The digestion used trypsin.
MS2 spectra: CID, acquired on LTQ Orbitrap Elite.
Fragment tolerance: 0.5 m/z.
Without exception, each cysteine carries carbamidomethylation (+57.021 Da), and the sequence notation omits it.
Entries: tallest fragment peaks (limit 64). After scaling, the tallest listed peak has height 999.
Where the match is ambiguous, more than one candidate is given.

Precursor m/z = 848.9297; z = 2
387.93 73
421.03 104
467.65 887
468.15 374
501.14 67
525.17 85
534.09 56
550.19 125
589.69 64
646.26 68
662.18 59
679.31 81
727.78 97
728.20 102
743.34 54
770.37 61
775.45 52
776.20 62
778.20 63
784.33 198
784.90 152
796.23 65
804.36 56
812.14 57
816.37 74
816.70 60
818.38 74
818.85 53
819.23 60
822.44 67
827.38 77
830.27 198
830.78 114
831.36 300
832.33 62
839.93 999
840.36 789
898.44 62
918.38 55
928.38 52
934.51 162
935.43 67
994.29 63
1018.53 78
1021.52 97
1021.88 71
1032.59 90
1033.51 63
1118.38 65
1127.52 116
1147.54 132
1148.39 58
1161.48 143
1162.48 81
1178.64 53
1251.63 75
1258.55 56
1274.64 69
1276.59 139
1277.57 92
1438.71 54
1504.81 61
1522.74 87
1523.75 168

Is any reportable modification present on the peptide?
No modifications to list.

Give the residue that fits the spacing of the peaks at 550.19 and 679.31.
The step is 129.12; glutamate (E) has residue mass 129.04 and matches it.

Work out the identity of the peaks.
550.19	y4+
679.31	y5+
934.51	y7+
467.65	y7++
525.17	y8++
1178.64	y9+
589.69	y9++
646.26	y10++
728.20	y11++
784.33	y12++
1018.53	b8+
1147.54	b9+
1276.59	b10+
1522.74	b12+
818.38	y6-NH3+
1032.59	y8-NH3+
1161.48	y9-NH3+
1274.64	y10-NH3+
1258.55	b10-H2O+
1504.81	b12-H2O+
839.93	prec-H2O++
935.43	y7+ 13C
1033.51	y8-NH3+ 13C
1148.39	b9+ 13C
1162.48	y9-NH3+ 13C
1277.57	b10+ 13C

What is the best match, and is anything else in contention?
EIYIEDVREEFVR, 0.99

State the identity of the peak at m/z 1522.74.
Assignment for m/z 1522.74: b12+, i.e. the first 12 residues (EIYIEDVREEFV), charge 1+.